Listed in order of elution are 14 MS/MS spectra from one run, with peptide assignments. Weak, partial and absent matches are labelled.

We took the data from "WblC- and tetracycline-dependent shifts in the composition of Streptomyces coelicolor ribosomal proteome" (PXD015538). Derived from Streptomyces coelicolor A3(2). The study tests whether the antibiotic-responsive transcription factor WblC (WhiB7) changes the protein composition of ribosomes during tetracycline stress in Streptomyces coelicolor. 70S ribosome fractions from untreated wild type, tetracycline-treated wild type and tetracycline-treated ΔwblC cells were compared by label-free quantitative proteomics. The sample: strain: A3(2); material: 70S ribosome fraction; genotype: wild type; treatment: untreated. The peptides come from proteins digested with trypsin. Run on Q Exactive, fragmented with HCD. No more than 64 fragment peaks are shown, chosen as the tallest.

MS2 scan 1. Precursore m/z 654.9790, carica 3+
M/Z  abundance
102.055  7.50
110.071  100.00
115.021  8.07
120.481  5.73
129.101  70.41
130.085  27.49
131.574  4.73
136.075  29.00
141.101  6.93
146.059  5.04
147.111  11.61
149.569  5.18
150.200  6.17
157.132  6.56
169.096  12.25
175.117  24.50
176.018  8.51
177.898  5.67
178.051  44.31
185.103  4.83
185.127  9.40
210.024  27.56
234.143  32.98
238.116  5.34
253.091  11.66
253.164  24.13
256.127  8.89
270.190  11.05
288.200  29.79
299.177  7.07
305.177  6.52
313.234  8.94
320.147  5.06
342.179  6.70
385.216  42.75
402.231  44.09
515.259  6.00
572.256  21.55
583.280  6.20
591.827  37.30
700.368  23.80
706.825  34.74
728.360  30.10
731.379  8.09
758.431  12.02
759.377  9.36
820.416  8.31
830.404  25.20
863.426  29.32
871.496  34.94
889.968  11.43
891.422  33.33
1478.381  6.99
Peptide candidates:
#1 LRN(deam)ANSAYHDSVTMPASK (confidence 0.85)
#2 LRNAN(deam)SAYHDSVTMPASK (confidence 0.10)
Localization is not certain.
Precursor neutral mass: 1961.915 Da
Order not shown by the fragments: L1-R2, A4-A7, H9-D10, S11-M14
What each peak is (first sequence):
mz,ion
110.071,imm(H)
129.101,y1-H2O+
402.231,y4+
385.216,b3+
706.825,b13-H2O++
891.422,b8+
234.143,y2+
728.360,b7+
863.426,a8+
136.075,imm(Y)
130.085,y1-NH3+
253.164,b2-NH3+
700.368,a7+
572.256,b10++
169.096,internal PA
253.091,internal HD
147.111,y1+
270.190,b2+
256.127,internal PAS
820.416,y8+
141.101,internal PA-CO
305.177,y3+
515.259,y5-H2O+
238.116,internal PAS-H2O

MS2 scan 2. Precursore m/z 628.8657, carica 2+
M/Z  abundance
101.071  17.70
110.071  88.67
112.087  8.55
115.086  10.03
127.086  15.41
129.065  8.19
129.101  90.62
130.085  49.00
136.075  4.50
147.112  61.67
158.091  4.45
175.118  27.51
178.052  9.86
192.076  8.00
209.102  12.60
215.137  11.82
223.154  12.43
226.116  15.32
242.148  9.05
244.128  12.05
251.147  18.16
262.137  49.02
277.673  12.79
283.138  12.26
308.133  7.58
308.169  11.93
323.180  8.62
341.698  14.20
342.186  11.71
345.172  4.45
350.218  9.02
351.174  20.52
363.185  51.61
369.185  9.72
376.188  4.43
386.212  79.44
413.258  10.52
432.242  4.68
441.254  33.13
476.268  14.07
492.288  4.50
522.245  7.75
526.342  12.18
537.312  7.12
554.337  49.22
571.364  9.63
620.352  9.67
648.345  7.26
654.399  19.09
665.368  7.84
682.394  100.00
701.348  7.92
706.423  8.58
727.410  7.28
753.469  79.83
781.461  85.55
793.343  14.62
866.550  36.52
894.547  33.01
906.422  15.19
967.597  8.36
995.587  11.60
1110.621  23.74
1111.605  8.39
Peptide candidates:
#1 (cam)-RQVLQVITDK (confidence 0.65)
Precursor neutral mass: 1255.717 Da
What each peak is:
mz,ion
682.394,b5+
129.101,y1-H2O+
781.461,b6+
753.469,a6+
147.112,y1+
363.185,y3+
554.337,b4+
262.137,y2+
130.085,y1-NH3+
866.550,a7+
441.254,b3+
894.547,b7+
1110.621,b9+
654.399,a5+
101.071,imm(Q)
341.698,b5++
476.268,y4+
526.342,a4+
244.128,y2-H2O+
215.137,internal IT
342.186,b2+
995.587,b8+
413.258,a3+
620.352,p-NH3++
242.148,internal LQ
112.087,imm(R-NH3)
967.597,a8+
665.368,b5-NH3+
537.312,b4-NH3+
345.172,y3-H2O+

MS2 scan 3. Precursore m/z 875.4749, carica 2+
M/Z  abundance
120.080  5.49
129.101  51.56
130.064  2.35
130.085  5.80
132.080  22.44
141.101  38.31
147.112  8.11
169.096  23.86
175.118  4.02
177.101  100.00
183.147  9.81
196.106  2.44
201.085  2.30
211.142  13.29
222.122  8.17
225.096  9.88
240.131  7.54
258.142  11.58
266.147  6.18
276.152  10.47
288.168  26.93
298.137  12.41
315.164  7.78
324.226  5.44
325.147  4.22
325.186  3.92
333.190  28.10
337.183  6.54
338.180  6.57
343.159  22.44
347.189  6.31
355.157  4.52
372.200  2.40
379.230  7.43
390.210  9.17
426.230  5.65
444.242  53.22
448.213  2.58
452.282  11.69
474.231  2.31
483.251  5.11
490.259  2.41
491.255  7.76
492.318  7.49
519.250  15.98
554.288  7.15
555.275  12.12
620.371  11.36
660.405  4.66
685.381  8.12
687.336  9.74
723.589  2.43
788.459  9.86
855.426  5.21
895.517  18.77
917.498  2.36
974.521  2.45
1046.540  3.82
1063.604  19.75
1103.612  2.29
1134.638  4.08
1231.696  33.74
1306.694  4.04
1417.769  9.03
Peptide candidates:
#1 (cam)-FKGEPAPAPLLQPAEK (confidence 0.40)
#2 FK(cam)GEPAPAPLLQPAEK (confidence 0.30)
Localization is not certain.
Precursor neutral mass: 1748.935 Da
What each peak is (first sequence):
mz,ion
177.101,a1+
444.242,y4+
129.101,y1-H2O+
141.101,internal PA-CO
1231.696,y12+
333.190,b2+
169.096,internal PA
1063.604,y10+
895.517,y8+
519.250,b4+
211.142,internal PL
298.137,internal EPA
555.275,y5-NH3+
452.282,internal PLLQ
258.142,y2-H2O+
620.371,internal PAPLLQ
276.152,y2+
183.147,internal PL-CO
687.336,b6+
390.210,b3+
1417.769,y14+
685.381,y6+
147.112,y1+
315.164,internal KGE
491.255,a4+
240.131,internal APA
379.230,internal PAPL
554.288,y5-H2O+
337.183,internal PAPA
347.189,y3+
266.147,internal PAP
130.085,y1-NH3+
426.230,y4-H2O+
120.080,imm(F)
324.226,internal PLL
855.426,b8+
355.157,internal GEPA
1134.638,y11+
1306.694,b12+
372.200,b3-H2O+
201.085,internal AE

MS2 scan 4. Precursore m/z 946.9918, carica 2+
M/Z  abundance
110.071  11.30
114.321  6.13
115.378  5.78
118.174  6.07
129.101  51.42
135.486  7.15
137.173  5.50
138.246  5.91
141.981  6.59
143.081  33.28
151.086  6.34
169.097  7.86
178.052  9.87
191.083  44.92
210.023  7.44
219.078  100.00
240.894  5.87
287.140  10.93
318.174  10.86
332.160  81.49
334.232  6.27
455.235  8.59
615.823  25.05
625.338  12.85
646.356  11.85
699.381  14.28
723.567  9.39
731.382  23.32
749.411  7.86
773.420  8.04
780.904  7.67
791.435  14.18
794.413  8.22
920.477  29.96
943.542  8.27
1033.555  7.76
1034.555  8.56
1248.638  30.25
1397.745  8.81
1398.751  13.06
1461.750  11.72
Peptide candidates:
#1 SMIVPAM(ox)LGHTIAVHNGK at M+1 (confidence 0.85)
Precursor neutral mass: 1891.969 Da (M+1 peak)
Order not shown by the fragments: S1-M2, P5-L8, G9-I12, A13-V14, N16-K18
What each peak is:
mz,ion
219.078,b2+
332.160,b3+
129.101,y1-H2O+
191.083,a2+
731.382,y14++
699.381,y14-CH4SO++
1398.751,y14-CH4SO+ 13C
625.338,y6+
1461.750,y14+
110.071,imm(H)
318.174,y3+
1397.745,y14-CH4SO+
455.235,y4+
1034.555,y10+ 13C
169.097,internal PA
1033.555,y10+
780.904,y15++

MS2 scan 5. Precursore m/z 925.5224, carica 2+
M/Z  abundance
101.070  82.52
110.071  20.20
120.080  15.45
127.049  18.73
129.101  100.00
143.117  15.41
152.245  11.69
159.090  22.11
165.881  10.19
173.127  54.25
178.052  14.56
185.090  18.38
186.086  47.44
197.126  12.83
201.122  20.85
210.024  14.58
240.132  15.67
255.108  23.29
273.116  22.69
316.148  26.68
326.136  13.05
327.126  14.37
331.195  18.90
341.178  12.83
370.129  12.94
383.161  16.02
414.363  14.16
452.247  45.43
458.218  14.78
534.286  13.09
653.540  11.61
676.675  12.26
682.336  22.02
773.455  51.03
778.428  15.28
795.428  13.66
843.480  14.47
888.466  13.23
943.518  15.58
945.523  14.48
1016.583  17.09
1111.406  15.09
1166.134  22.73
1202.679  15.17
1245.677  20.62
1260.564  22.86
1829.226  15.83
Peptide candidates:
#1 SLDAAVKKQIITEFGTK at M+1 (confidence 0.85)
Precursor neutral mass: 1849.030 Da (M+1 peak)
Order not shown by the fragments: S1-L2, V6-I11, T12-E13, F14-K17
What each peak is:
mz,ion
129.101,y1-H2O+
101.070,imm(Q)
173.127,a2+
452.247,y4+
316.148,b3+
682.336,y6+
201.122,b2+
120.080,imm(F)
458.218,b5+

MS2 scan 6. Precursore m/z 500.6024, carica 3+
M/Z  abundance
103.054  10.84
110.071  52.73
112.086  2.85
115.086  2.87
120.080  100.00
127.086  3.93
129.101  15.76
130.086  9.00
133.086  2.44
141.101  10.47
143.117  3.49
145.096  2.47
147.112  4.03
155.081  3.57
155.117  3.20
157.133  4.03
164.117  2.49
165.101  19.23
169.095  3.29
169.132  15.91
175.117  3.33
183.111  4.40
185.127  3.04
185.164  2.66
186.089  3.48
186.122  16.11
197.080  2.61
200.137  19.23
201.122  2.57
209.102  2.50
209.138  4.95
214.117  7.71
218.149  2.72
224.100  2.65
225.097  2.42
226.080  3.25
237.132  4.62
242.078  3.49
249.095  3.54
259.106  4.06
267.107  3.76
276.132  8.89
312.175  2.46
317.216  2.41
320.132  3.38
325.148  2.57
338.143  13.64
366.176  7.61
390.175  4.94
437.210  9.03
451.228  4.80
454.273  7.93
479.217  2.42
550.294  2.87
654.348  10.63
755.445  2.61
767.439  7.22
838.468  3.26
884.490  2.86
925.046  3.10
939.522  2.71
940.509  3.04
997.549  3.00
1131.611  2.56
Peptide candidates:
#1 FQNVATAIAEHVAK at M+1 (confidence 0.99)
Precursor neutral mass: 1498.785 Da (M+1 peak)
Order not shown by the fragments: F1-Q2, V4-A5, A9-E10
What each peak is:
mz,ion
120.080,imm(F)
110.071,imm(H)
200.137,y2-H2O+
186.122,internal NV-CO
129.101,y1-H2O+
338.143,internal AEH
654.348,y6+
437.210,internal AEHV
130.086,y1-NH3+
276.132,b2+
454.273,y4+
214.117,internal NV
366.176,internal EHV
767.439,y7+
209.138,internal HV-CO
390.175,b3+
451.228,internal IAEH
237.132,internal HV
259.106,b2-NH3+
147.112,y1+
157.133,internal AI-CO
267.107,internal EH
249.095,internal EH-H2O
320.132,internal AEH-H2O
838.468,y8+
185.127,internal AI
218.149,y2+
939.522,y9+
201.122,y2-NH3+
317.216,y3+

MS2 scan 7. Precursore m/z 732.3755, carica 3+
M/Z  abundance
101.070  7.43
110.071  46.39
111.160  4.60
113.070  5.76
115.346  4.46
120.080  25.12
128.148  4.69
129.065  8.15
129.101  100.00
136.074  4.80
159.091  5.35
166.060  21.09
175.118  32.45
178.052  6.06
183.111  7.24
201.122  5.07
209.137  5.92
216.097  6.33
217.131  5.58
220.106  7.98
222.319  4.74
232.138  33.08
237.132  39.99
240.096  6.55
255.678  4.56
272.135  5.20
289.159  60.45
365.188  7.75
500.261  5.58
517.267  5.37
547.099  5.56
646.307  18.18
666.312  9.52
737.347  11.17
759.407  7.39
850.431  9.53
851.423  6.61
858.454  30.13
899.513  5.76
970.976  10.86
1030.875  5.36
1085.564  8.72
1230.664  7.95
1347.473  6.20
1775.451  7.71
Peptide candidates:
#1 VHQQEVNEPFKVLELDNR at M+1 (confidence 0.95)
Precursor neutral mass: 2194.105 Da (M+1 peak)
Order not shown by the fragments: V1-H2, E5-E8, P9-K11, V12-L13, L15-D16
What each peak is:
mz,ion
289.159,y2+
110.071,imm(H)
237.132,b2+
175.118,y1+
858.454,y7+
120.080,imm(F)
646.307,y5+
970.976,y16-NH3++
1230.664,y10+
365.188,b3+
101.070,imm(Q)
851.423,y14++
209.137,a2+
517.267,y4+
272.135,y2-NH3+

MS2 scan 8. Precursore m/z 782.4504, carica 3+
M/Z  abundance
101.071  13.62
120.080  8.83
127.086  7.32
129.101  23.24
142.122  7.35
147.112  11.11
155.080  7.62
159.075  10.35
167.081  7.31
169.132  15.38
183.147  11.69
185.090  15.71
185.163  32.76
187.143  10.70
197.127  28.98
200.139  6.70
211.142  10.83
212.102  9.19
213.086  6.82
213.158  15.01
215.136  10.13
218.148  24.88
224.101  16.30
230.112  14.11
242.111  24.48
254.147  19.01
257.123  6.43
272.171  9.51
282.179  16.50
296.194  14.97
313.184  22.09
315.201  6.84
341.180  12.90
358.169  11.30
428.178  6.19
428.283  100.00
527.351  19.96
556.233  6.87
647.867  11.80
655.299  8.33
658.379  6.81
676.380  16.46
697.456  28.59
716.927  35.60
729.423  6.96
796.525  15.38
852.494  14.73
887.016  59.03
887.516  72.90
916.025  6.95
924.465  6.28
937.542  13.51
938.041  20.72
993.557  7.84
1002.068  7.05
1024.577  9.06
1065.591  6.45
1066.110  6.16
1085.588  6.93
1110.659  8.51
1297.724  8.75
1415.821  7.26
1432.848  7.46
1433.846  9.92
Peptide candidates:
#1 ITGAQTPSGVPVVITAPVVERPR at M+1 (confidence 0.90)
Precursor neutral mass: 2344.329 Da (M+1 peak)
Order not shown by the fragments: I1-T2, G3-Q5, P7-V10, P11-I14, T15-A16, P17-R21, P22-R23
What each peak is:
mz,ion
887.516,y17++ 13C
887.016,y17++
716.927,y13++
197.127,b2-H2O+
242.111,internal PSG
938.041,y18++ 13C
254.147,b3-H2O+
224.101,internal PSG-H2O
296.194,internal VPV
852.494,y7+
230.112,internal TGA
101.071,imm(Q)
937.542,y18++
341.180,internal PSGV
358.169,internal TGAQ
187.143,a2+
215.136,b2+
1433.846,y13+ 13C
272.171,y2+
212.102,internal TGA-H2O
1024.577,y9+
1432.848,y13+
1415.821,y13-NH3+
1065.591,y21++
257.123,internal GAQ

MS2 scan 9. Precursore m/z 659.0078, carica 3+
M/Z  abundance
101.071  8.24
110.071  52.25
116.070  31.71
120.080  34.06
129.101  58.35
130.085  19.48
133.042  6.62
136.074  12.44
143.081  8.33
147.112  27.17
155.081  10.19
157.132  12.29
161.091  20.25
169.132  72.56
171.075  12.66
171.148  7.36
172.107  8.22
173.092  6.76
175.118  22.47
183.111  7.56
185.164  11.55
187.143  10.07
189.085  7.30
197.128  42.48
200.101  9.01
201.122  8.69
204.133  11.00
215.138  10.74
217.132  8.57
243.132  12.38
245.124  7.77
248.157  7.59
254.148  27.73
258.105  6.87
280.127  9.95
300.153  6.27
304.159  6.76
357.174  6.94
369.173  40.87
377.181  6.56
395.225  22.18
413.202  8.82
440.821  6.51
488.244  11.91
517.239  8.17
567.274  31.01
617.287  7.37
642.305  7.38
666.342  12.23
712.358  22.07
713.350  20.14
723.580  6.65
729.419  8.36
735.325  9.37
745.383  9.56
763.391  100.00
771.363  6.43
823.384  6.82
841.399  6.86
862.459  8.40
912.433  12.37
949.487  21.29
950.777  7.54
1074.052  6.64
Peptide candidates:
#1 QAPVTDTGAAISVPVGDFTK at M+1 (confidence 0.99)
Precursor neutral mass: 1974.002 Da (M+1 peak)
Order not shown by the fragments: Q1-A2, P3-T7, G8-A9, G16-D17
What each peak is:
mz,ion
763.391,y7+
129.101,y1-H2O+
369.173,internal PVGD
120.080,imm(F)
116.070,y2-NH3++
567.274,y5+
254.148,internal PVG
147.112,y1+
395.225,y3+
949.487,y9+
713.350,b7+
130.085,y1-NH3+
912.433,b10+
666.342,y6+
280.127,b3-NH3+
745.383,y7-H2O+
200.101,b2+
413.202,internal PVTD
862.459,y8+
101.071,a1+
172.107,a2+
248.157,y2+
617.287,internal PVGDFT
841.399,b9+
823.384,b9-H2O+

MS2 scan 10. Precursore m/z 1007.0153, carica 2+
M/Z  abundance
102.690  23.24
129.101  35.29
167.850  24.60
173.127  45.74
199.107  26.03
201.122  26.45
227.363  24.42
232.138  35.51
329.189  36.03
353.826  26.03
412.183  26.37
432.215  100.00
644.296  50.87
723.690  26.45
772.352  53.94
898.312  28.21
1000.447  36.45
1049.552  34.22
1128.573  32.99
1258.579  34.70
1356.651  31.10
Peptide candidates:
#1 SLLDGGIVEKLDQPDAEGR at M+1 (confidence 0.90)
Precursor neutral mass: 2012.016 Da (M+1 peak)
Order not shown by the fragments: S1-L2, L3-I7, V8-E9, L11-D12, P14-D15, A16-E17, G18-R19
What each peak is:
mz,ion
432.215,y4+
772.352,y7+
644.296,y6+
173.127,a2+
1000.447,y9+
232.138,y2+
1128.573,y10+
1356.651,y12+
201.122,b2+

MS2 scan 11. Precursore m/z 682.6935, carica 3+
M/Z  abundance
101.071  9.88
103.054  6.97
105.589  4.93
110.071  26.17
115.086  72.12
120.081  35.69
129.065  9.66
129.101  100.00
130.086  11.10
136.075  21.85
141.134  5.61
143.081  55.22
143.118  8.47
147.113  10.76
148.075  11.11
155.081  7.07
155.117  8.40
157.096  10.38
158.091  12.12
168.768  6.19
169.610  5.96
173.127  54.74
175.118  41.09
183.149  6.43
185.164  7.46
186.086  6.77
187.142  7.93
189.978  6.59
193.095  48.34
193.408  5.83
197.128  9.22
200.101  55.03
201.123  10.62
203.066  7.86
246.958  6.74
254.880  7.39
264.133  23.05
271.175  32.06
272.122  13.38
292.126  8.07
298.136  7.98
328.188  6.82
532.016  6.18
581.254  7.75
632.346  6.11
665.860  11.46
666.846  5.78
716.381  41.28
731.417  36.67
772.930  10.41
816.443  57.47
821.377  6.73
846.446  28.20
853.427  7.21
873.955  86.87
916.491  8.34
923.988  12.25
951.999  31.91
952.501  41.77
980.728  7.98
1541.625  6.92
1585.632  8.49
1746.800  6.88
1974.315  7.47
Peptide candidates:
#1 AAGVDSITTNRIDVLC(cam)ALR at M+1 (confidence 0.99)
Precursor neutral mass: 2045.059 Da (M+1 peak)
Order not shown by the fragments: T9-I12, L15-L18
What each peak is:
mz,ion
129.101,internal GV-CO
873.955,y15++
115.086,a2+
816.443,y14++
143.081,b2+
200.101,b3+
173.127,internal SI-CO
952.501,y17++ 13C
716.381,y12++
175.118,y1+
731.417,y6+
271.175,y2-NH3+
951.999,y17++
846.446,y7+
272.122,internal GVD
158.091,y1-NH3+
665.860,y11++
201.123,internal SI
772.930,y13++
157.096,internal GV
101.071,internal AG-CO
129.065,internal AG
203.066,internal DS
632.346,y5+

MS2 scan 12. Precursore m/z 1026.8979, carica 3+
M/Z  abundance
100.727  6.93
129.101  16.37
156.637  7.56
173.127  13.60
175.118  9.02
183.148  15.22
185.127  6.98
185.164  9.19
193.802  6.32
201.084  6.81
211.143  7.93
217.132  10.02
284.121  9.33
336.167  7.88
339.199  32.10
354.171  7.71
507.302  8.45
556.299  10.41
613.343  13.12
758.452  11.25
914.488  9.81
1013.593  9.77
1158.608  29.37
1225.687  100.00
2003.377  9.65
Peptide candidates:
#1 KLAQN(deam)GVTTPFPIQAATIPDALAGKDILGR at M+1 (confidence 0.55)
Precursor neutral mass: 3077.672 Da (M+1 peak)
What each peak is:
mz,ion
1225.687,y12+
339.199,internal PIQ
1158.608,b11+
183.148,internal PI-CO
613.343,y12++
758.452,y7+
556.299,b5+
914.488,b9+
1013.593,y10+
284.121,internal PDA
175.118,y1+
507.302,y10++
211.143,internal PI
185.127,internal LA

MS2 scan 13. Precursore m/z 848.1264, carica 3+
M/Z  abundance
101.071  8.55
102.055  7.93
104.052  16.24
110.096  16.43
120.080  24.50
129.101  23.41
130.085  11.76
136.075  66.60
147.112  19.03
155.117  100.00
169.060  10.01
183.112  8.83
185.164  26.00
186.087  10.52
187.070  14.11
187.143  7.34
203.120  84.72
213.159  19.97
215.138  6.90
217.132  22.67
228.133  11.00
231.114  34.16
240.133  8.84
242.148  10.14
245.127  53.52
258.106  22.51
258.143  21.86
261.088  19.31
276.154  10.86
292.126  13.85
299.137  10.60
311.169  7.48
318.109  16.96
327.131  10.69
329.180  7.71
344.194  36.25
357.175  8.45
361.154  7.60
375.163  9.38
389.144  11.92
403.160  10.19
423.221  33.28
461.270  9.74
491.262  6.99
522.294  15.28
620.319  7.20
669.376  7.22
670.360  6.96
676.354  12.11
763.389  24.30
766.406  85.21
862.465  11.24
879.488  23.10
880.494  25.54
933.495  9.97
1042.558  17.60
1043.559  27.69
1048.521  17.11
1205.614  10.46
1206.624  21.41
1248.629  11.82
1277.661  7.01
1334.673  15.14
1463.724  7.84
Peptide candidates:
#1 VLGQGEISVALQVTVDAVSGSAK(cam)EK (confidence 0.40)
Precursor neutral mass: 2541.357 Da
What each peak is:
mz,ion
766.406,b8-H2O+
423.221,y8-NH3++
185.164,a2+
763.389,y7+
129.101,y1-H2O+
258.143,y2-H2O+
213.159,b2+
147.112,y1+
1048.521,y10+
676.354,y6+
1248.629,y12+
130.085,y1-NH3+
862.465,y8+
276.154,y2+
933.495,y9+
461.270,y3+
101.071,imm(Q)
102.055,imm(E)
329.180,internal QVT
311.169,internal QVT-H2O

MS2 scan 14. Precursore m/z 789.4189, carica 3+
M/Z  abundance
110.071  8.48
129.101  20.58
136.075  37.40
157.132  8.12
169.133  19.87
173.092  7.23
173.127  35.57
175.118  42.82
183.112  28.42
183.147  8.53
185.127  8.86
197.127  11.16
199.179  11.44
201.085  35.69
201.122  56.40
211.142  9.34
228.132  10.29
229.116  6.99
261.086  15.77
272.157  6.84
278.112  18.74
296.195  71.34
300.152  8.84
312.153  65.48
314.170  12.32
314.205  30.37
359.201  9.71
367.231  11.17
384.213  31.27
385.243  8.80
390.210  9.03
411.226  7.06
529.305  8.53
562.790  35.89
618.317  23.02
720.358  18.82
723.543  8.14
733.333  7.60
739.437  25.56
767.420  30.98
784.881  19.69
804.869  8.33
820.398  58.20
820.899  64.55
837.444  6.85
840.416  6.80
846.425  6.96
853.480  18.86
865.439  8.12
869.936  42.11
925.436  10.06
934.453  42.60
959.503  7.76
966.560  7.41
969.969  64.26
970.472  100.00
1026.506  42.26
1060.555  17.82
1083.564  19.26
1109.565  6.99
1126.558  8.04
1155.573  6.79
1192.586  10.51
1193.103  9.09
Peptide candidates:
#1 LSLLAEVAELSDEIDVHRAER at M+1 (confidence 0.90)
Precursor neutral mass: 2365.235 Da (M+1 peak)
Order not shown by the fragments: L10-D12, E13-D15, V16-E20
What each peak is:
mz,ion
970.472,y17++ 13C
296.195,b3-H2O+
820.899,y14++ 13C
969.969,y17++
820.398,y14++
201.122,b2+
175.118,y1+
934.453,y16++
1026.506,y18++
869.936,y15++
562.790,y9++
201.085,internal AE
173.127,a2+
384.213,y6++
767.420,y6+
314.205,b3+
183.112,b2-H2O+
784.881,y13++
720.358,y12++
314.170,internal LAE
925.436,y16-H2O++
185.127,internal LA
300.152,internal AEV
385.243,internal SLLA
110.071,imm(H)
157.132,internal LA-CO
1126.558,y20++
173.092,internal AE-CO
229.116,internal EV